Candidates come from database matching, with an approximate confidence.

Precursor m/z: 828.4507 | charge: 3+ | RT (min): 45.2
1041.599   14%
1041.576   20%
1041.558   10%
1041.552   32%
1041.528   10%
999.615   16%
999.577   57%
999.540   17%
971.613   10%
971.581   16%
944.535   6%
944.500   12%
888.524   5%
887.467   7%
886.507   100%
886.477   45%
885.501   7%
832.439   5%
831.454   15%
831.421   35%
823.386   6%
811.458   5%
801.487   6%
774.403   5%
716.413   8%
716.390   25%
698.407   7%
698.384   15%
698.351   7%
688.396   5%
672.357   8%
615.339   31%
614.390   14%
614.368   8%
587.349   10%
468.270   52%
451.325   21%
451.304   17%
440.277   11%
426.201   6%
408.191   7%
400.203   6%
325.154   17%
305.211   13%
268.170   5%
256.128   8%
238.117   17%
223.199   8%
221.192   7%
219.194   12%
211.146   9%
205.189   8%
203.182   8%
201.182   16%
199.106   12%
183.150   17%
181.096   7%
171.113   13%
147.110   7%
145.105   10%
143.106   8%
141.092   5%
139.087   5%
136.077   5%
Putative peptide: (+304.21)-YFTLGLPTGSTPLGC(+57.02)YK(+304.21)
Match confidence: 0.60
Other possibilities: (+304.21)-YFTLGLPTGSTPIGC(+57.02)YK(+304.21) 0.40
These differ only by I and L, which have the same mass.
Ions assigned, taking the likeliest candidate: [(451.33, "y1"), (614.39, "y2"), (774.40, "y3"), (831.42, "y4"), (944.54, "y5"), (1041.58, "y6"), (468.27, "b1"), (615.34, "b2"), (716.39, "b3"), (886.51, "b5"), (999.58, "b6"), (999.54, "y16-H2O^2"), (698.38, "b3-H2O"), (811.46, "b4-H2O"), (440.28, "a1"), (587.35, "a2"), (688.40, "a3"), (971.58, "a6"), (171.11, "LG internal"), (181.10, "PT-H2O internal"), (199.11, "PT internal"), (238.12, "PTG-H2O internal"), (256.13, "PTG internal"), (136.08, "Y immonium"), (305.21, "intact tag")]

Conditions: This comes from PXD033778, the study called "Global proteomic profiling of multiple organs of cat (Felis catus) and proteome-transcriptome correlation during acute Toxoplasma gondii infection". Organism of origin: Felis catus. Sample conditions: time: 7 days post-infection. Proteins were cut into peptides with trypsin. The instrument was TripleTOF 5600.